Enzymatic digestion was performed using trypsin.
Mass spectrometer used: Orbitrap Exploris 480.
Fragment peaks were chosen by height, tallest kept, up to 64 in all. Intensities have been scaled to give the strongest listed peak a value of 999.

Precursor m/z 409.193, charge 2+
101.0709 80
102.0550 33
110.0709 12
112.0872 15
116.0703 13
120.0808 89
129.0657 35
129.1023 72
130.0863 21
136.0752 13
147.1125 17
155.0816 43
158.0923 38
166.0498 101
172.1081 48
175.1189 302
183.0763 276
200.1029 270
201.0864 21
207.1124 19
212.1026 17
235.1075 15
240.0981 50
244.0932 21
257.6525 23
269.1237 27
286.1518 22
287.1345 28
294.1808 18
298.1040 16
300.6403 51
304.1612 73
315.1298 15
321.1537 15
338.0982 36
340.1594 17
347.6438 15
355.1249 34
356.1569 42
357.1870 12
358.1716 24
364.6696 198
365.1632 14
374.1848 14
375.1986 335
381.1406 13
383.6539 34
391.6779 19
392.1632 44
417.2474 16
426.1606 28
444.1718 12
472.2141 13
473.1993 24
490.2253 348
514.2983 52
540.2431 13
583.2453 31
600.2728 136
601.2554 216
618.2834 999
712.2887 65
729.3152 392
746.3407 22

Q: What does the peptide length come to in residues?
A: It has 7 residues.

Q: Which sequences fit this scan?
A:
  AQQDAER 0.99

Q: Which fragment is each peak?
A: imm Q = 101.0709 | imm E = 102.0550 | imm R-NH3 = 112.0872 | y1-NH3 = 158.0923 | a2 = 172.1081 | y1 = 175.1189 | b2-NH3 = 183.0763 | b2 = 200.1029 | int. AE = 201.0864 | int. QD = 244.0932 | y2-H2O = 286.1518 | y2-NH3 = 287.1345 | y5-H2O^2 = 300.6403 | y2 = 304.1612 | int. QDA = 315.1298 | y3-H2O = 357.1870 | y3-NH3 = 358.1716 | y6-H2O^2 = 364.6696 | y6-NH3^2 = 365.1632 | y3 = 375.1986 | b4-NH3 = 426.1606 | int. QDAE = 444.1718 | y4-H2O = 472.2141 | y4-NH3 = 473.1993 | y4 = 490.2253 | y5-H2O = 600.2728 | y5-NH3 = 601.2554 | y5 = 618.2834 | y6-NH3 = 729.3152 | y6 = 746.3407

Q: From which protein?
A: Prohibitin-1 (PHB1, P40961), residues 191 to 197.

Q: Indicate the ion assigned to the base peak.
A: The peak at m/z 618.2834 is the ion y5, which here means the last 5 residues (QDAER), charge 1+.

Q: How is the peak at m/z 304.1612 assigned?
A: m/z 304.1612: y2, the last 2 residues (ER), charge 1+.